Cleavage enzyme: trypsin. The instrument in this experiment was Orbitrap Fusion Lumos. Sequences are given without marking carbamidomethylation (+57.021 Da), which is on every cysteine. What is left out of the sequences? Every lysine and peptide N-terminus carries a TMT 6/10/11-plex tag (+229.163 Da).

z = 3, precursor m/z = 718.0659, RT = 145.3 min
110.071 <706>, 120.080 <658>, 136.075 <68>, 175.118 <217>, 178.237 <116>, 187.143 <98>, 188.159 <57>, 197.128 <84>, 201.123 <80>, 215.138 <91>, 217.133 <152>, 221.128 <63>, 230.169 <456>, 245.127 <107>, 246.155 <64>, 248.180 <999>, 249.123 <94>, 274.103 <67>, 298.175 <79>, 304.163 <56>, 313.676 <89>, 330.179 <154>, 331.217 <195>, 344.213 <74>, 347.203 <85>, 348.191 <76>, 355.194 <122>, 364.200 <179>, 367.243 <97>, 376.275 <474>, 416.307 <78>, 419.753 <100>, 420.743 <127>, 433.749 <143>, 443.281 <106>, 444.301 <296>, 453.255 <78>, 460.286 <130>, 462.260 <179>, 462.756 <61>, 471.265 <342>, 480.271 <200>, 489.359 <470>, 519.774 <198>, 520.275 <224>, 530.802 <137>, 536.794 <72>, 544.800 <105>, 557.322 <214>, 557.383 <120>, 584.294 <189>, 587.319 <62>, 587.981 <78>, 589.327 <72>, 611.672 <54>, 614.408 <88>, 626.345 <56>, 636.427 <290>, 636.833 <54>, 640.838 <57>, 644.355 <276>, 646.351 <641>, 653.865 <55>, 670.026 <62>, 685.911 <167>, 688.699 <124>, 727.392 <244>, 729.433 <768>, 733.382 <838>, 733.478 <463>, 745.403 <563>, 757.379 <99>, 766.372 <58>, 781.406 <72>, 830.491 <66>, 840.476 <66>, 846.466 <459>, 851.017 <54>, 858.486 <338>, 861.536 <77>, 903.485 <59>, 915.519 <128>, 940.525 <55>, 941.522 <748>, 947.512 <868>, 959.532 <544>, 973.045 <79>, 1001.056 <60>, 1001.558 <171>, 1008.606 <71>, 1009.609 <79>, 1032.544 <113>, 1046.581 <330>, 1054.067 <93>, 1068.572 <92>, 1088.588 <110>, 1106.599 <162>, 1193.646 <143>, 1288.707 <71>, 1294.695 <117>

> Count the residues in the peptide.
The peptide is 18 residues long.

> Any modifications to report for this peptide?
No modification to report.

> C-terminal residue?
Arginine, R.

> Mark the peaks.
175.12 y1 +R, 246.16 y2 +A, 347.20 y3 +T, 460.29 y4 +L, 589.33 y5 +E, 646.35 y6 +G, 733.38 y7 +S, 846.47 y8 +L, 947.51 y9 +T, 1046.58 y10 +V, 1193.65 y11 +F, 1294.70 y12 +T, 344.21 b1 +N, 443.28 b2 +V, 557.32 b3 +N, 644.36 b4 +S, 745.40 b5 +T, 858.49 b6 +L, 959.53 b7 +T, 1106.60 b8 +F, 330.18 y3-NH3, 626.35 b4-H2O, 727.39 b5-H2O, 840.48 b6-H2O, 941.52 b7-H2O, 1088.59 b8-H2O, 1288.71 b10-H2O, 830.49 a6, 187.14 internal-TL-CO, 197.13 internal-TL-H2O, 201.12 internal-VT, 215.14 internal-TL, 221.13 internal-TF-CO, 249.12 internal-TF, 274.10 internal-SGE, 348.19 internal-TFV, 120.08 imm F, 230.17 intact tag

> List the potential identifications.
NVNSTLTFVTLSGELTAR
P(correct): 0.99

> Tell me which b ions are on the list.
b1, b2, b3, b4, b5, b6, b7 and b8.